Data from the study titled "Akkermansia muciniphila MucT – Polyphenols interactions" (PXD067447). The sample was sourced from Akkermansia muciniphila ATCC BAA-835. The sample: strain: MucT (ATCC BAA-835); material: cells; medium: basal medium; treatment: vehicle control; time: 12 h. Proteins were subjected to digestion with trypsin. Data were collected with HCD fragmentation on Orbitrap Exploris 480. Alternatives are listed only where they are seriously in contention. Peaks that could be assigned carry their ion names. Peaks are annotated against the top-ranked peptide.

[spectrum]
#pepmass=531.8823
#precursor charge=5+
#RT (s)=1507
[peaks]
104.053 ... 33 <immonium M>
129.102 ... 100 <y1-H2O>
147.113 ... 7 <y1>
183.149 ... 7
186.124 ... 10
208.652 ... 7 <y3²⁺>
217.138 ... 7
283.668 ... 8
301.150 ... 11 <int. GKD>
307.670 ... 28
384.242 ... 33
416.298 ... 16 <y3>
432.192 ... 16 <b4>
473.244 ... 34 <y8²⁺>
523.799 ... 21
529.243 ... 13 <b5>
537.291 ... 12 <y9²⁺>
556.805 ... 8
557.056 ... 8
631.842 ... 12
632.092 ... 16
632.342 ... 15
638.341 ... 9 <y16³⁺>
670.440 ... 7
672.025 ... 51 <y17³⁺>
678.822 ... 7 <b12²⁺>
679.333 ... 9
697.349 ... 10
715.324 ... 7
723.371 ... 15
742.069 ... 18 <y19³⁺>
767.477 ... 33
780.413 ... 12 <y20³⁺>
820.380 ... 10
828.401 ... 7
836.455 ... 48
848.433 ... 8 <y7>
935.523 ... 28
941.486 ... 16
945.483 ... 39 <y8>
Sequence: MGKDPITC(+71.04)RPADLIKPGMEDLRK
Reliability: 0.65
Neutral mass: 2654.375 Da